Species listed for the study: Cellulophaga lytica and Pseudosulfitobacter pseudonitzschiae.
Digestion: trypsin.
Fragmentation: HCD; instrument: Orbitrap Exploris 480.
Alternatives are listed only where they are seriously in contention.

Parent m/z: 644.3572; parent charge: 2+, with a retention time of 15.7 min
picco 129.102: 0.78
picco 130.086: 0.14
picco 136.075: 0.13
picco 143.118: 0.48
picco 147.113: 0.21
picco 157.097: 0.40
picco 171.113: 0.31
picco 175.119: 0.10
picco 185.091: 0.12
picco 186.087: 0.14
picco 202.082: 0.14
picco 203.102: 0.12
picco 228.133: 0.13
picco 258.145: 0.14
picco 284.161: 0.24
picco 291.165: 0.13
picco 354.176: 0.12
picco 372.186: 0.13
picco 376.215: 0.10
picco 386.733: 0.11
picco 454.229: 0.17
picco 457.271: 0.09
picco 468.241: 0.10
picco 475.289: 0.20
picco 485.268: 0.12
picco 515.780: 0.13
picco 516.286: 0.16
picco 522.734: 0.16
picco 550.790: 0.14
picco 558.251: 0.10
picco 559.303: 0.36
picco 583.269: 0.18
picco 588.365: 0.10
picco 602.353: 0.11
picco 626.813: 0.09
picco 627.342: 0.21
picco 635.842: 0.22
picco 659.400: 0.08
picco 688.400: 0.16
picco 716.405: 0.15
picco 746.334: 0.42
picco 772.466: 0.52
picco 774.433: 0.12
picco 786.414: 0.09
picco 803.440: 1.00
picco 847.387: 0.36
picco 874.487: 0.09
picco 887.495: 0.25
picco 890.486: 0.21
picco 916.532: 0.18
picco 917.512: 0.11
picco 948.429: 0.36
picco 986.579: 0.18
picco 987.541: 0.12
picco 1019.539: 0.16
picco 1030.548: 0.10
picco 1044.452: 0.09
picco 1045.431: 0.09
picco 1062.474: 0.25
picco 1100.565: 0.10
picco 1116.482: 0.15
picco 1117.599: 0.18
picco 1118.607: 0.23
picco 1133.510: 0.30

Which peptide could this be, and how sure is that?
1. GLSNISNGRLEK, 99%

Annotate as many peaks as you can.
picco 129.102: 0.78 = y1-H2O
picco 130.086: 0.14 = y1-NH3
picco 136.075: 0.13 = ?
picco 143.118: 0.48 = a2
picco 147.113: 0.21 = y1
picco 157.097: 0.40 = ?
picco 171.113: 0.31 = b2
picco 175.119: 0.10 = ?
picco 185.091: 0.12 = ?
picco 186.087: 0.14 = ?
picco 202.082: 0.14 = ?
picco 203.102: 0.12 = ?
picco 228.133: 0.13 = ?
picco 258.145: 0.14 = b3
picco 284.161: 0.24 = ?
picco 291.165: 0.13 = ?
picco 354.176: 0.12 = b4-H2O
picco 372.186: 0.13 = b4
picco 376.215: 0.10 = ?
picco 386.733: 0.11 = ?
picco 454.229: 0.17 = ?
picco 457.271: 0.09 = ?
picco 468.241: 0.10 = b5-NH3
picco 475.289: 0.20 = ?
picco 485.268: 0.12 = b5
picco 515.780: 0.13 = y9^2
picco 516.286: 0.16 = y9^2 M+1
picco 522.734: 0.16 = ?
picco 550.790: 0.14 = y10-NH3^2
picco 558.251: 0.10 = ?
picco 559.303: 0.36 = y10^2
picco 583.269: 0.18 = ?
picco 588.365: 0.10 = ?
picco 602.353: 0.11 = y5
picco 626.813: 0.09 = ?
picco 627.342: 0.21 = ?
picco 635.842: 0.22 = prec-NH3^2
picco 659.400: 0.08 = ?
picco 688.400: 0.16 = ?
picco 716.405: 0.15 = y6
picco 746.334: 0.42 = ?
picco 772.466: 0.52 = ?
picco 774.433: 0.12 = ?
picco 786.414: 0.09 = y7-NH3
picco 803.440: 1.00 = y7
picco 847.387: 0.36 = ?
picco 874.487: 0.09 = ?
picco 887.495: 0.25 = ?
picco 890.486: 0.21 = ?
picco 916.532: 0.18 = y8
picco 917.512: 0.11 = ?
picco 948.429: 0.36 = ?
picco 986.579: 0.18 = ?
picco 987.541: 0.12 = ?
picco 1019.539: 0.16 = ?
picco 1030.548: 0.10 = y9
picco 1044.452: 0.09 = ?
picco 1045.431: 0.09 = ?
picco 1062.474: 0.25 = ?
picco 1100.565: 0.10 = y10-NH3
picco 1116.482: 0.15 = ?
picco 1117.599: 0.18 = y10
picco 1118.607: 0.23 = y10 M+1
picco 1133.510: 0.30 = ?
Looks chimeric with: GVANTTYEYSGK (2+), giving b2 157.097, b3 228.133, y3 291.165, y4 454.229, y5 583.269, y6 746.334, y7 847.387, y8 948.429, y9 1062.474, y10 1133.510